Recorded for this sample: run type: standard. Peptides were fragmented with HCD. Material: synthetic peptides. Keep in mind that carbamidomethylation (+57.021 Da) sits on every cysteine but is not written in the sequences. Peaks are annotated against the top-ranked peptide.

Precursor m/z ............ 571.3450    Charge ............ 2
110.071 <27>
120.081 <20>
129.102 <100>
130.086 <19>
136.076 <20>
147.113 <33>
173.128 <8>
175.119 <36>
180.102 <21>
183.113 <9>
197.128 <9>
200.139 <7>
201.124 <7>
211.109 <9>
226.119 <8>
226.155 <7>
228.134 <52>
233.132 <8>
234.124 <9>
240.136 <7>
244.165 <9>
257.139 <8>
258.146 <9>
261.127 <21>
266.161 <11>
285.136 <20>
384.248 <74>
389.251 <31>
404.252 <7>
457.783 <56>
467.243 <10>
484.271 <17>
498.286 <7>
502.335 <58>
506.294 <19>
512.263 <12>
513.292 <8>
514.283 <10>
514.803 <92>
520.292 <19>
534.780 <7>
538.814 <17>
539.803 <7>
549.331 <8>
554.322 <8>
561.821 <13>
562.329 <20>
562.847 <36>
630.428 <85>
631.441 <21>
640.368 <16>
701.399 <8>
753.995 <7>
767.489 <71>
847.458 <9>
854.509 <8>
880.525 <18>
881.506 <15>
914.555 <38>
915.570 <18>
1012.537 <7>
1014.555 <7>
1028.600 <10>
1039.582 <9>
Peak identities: 175.119 y1 +R; 389.251 y3 +TL; 502.335 y4 +I; 630.428 y5 +K; 767.489 y6 +H; 384.248 y6(2+); 914.555 y7 +F; 457.783 y7(2+); 1028.600 y8 +N; 514.803 y8(2+); 228.134 b2 +IN; 512.263 b4 +FH; 506.294 y8-17(2+); 211.109 b2-17; 200.139 a2; 484.271 a4; 257.139 internal FH-28; 266.161 internal HK; 285.136 internal FH; 110.071 H immonium; 120.081 F immonium
Matches: {"INFHKITLR": 0.99}
Elemental formula: C53H88N16O12
Calculated monoisotopic mass: 1140.6768 Da
Mass error: -1.2 ppm
Intensity explained: 55%